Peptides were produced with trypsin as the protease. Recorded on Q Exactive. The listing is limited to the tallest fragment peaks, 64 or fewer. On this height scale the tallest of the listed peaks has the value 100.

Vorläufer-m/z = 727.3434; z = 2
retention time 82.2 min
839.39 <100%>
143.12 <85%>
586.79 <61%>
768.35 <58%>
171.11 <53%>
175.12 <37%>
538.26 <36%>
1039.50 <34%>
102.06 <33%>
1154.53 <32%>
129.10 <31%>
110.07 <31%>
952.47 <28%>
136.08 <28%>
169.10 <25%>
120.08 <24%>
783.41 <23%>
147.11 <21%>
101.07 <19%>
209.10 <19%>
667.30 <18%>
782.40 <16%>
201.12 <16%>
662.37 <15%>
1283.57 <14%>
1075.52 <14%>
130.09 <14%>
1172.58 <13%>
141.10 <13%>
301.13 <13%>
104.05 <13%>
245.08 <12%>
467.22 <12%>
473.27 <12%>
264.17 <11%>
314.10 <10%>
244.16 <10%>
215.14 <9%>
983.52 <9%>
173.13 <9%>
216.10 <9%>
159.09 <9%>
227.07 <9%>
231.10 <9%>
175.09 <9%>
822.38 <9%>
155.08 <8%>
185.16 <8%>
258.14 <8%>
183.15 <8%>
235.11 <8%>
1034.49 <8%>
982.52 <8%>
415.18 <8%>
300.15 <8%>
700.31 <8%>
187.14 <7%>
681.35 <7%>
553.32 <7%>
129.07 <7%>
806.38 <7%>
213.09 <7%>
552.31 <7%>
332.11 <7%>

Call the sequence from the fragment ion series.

The uncharged mass of the precursor at m/z 727.3434 (2+) is 1452.672 Da.

Reading from the C-terminal end, the y series starts at water plus a proton (19.018):
y1 175.12: +156.10 = R
y3 467.22: +292.10 = a gap that fits E + Y (order open)
y4 538.26: +71.04 = A
y5 667.30: +129.04 = E
y6 768.35: +101.05 = T
y7 839.39: +71.04 = A
y8 952.47: +113.08 = L/I
y9 1039.50: +87.03 = S
y10 1154.53: +115.03 = D
y11 1283.57: +129.04 = E
How far from the last y ion to MH+? 170.11 = a gap that fits A + V, or G + L/I (order open)

In the b series, reading runs from the N-terminus and begins at a proton (1.007):
b2 171.11: +170.10 = a gap that fits A + V, or G + L/I (order open)
b3 300.15: +129.04 = E
b4 415.18: +115.03 = D

These singly charged ions give only part of the sequence: [gap 170.10]EDSLATEA[gap 292.10]R. Each L may be isoleucine.

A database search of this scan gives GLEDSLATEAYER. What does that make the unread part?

170.10 Da is GL, whose residues add up to 170.106.
292.10 Da is YE, whose residues add up to 292.106.
The peptide's calculated mass is 1452.673 Da.

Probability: 99%
Marked peaks: y7 = 839.39 | a2 = 143.12 | y6 = 768.35 | b2 = 171.11 | y1 = 175.12 | y4 = 538.26 | y9 = 1039.50 | imm(E) = 102.06 | y10 = 1154.53 | y8 = 952.47 | imm(Y) = 136.08 | y5 = 667.30 | int SL = 201.12 | y11 = 1283.57 | int ED = 245.08 | y3 = 467.22 | int EDS-H2O = 314.10 | int SL-CO = 173.13 | int ED-H2O = 227.07 | int TE = 231.10 | int AY = 235.11 | b4 = 415.18 | b3 = 300.15 | int TE-H2O = 213.09 | int EDS = 332.11
Probable co-eluting peptide: APLPPGVSMMPTQK (2+), giving y1 = 147.11 | b2 = 169.10 | y4 = 473.27 | y7 = 822.38 | y10 = 1075.52 | y11 = 1172.58